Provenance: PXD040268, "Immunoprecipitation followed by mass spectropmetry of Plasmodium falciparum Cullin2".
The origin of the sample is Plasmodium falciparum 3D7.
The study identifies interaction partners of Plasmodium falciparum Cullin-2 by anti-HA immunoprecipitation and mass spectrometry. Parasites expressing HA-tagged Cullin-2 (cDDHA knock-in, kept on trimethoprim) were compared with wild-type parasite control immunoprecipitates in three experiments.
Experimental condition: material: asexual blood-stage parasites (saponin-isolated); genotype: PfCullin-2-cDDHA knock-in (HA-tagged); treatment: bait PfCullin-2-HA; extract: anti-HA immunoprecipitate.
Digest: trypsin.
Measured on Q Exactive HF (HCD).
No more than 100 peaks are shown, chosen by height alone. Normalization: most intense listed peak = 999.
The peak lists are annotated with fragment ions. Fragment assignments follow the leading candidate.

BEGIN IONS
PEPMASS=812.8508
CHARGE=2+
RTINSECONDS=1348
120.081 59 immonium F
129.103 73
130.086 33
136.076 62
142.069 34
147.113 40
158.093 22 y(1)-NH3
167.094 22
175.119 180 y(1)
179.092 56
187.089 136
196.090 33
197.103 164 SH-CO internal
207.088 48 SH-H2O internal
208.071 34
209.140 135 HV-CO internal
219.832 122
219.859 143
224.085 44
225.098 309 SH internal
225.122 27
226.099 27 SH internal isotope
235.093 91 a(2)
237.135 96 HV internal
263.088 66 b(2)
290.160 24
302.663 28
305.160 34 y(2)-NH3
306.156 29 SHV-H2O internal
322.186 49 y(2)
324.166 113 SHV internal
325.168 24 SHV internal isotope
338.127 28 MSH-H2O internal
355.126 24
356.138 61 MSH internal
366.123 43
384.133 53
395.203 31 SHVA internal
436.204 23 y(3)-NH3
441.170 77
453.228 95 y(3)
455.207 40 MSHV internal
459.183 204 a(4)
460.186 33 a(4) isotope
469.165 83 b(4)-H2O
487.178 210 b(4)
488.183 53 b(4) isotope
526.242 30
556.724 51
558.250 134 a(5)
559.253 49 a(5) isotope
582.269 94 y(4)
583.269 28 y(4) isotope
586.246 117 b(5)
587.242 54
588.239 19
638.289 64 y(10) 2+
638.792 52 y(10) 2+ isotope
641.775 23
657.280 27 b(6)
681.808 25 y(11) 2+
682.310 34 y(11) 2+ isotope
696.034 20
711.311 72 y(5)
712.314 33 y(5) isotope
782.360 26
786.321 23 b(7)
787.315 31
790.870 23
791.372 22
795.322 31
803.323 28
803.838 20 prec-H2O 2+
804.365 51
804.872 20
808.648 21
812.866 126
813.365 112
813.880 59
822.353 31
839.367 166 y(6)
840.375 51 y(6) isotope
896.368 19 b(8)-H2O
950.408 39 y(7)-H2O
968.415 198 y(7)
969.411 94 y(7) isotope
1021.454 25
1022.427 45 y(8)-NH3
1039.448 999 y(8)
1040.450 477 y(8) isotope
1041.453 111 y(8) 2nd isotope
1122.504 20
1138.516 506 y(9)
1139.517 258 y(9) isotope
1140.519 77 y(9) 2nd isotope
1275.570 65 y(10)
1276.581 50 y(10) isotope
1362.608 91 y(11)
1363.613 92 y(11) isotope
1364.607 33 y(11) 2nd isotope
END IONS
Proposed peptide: MMSHVAEQEEMFR, probability 99%
PTMs: none; Calculated mass: 1623.6844 Da; Precursor mass error: +1.6 ppm; Intensity explained: 77%; Bond coverage: 11 of 12; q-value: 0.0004; Protein: Inter-alpha-trypsin inhibitor heavy chain H4 (ITIH4, Q3T052); Neutral mass: 1623.687 Da; Stretches of unproven order: none